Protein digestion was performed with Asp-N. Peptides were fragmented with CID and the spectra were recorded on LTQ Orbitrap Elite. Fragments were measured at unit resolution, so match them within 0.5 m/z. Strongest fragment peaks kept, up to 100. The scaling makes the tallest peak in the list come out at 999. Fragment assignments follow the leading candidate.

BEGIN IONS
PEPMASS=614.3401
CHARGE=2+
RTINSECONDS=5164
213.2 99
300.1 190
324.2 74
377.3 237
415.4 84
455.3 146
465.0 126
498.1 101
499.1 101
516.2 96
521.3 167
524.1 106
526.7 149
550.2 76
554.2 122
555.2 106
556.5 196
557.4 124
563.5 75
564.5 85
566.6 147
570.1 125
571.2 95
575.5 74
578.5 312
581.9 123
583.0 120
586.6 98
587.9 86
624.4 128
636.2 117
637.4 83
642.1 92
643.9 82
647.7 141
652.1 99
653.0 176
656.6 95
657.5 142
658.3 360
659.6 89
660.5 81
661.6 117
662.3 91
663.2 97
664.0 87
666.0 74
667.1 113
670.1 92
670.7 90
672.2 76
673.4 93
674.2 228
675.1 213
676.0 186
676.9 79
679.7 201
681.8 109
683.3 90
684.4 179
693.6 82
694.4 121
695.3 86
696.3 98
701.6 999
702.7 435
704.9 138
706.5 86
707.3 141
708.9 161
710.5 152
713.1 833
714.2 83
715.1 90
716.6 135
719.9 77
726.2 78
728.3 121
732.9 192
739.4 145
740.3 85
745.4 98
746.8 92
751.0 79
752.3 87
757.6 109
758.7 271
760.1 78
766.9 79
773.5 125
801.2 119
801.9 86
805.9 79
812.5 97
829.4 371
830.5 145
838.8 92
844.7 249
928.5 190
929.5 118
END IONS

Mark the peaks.
213.2 y2 +GH, 455.3 y4 +LE, 554.2 y5 +V, 829.4 y7 +KF, 928.5 y8 +V, 300.1 b3 +DAI, 773.5 b7, 324.2 y3-H2O, 683.3 y6-H2O, 830.5 y7 13C, 929.5 y8 13C

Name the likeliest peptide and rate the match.
* DAIVKFVLEGH [99%]

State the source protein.
Putative coatomer subunit alpha (SPBPJ4664.04, Q96WV5), residues 201 to 211.